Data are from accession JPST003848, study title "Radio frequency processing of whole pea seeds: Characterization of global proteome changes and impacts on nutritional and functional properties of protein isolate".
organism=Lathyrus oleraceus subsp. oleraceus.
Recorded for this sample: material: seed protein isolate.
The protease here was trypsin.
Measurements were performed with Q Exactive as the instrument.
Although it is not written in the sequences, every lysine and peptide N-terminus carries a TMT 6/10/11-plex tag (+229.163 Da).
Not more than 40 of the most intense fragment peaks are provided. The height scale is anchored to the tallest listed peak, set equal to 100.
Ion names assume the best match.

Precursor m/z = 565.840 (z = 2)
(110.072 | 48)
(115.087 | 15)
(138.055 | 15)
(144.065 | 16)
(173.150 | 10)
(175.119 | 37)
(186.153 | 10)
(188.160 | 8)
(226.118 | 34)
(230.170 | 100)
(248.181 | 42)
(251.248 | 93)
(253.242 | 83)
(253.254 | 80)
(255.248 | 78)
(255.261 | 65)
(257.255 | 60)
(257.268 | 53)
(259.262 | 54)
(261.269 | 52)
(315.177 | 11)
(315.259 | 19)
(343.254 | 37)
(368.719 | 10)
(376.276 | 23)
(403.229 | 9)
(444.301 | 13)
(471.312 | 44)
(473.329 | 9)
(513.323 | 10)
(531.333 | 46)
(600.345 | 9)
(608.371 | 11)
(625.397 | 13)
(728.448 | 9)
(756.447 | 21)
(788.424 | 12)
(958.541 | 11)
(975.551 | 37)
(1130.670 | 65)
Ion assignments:
y1 +R 175.12
y5 600.35
y7 +TS 788.42
b1 +L 343.25
b2 +T 444.30
b3 +S 531.33
b5 +PQ 756.45
b3-18 513.32
a1 315.26
a5 728.45
prec 1130.67
intact tag 230.17
Sequence: LTSPQLSR
Confidence: 0.90
Modifications: only the fixed ones
Molecular formula: C46[13C]4H88N13[15N]O15
Theoretical neutral mass: 1129.6658 Da
Explained intensity: 28%
Backbone bonds with an ion: 5 of 7
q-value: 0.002
Protein: phosphomevalonate kinase (KIW84_052406, A0A9D4WS06)
Residues: 60-67
Taxon: Pisum sativum
Measured neutral mass: 1129.665 Da
Order taken from the database: P4-Q5, L6-S7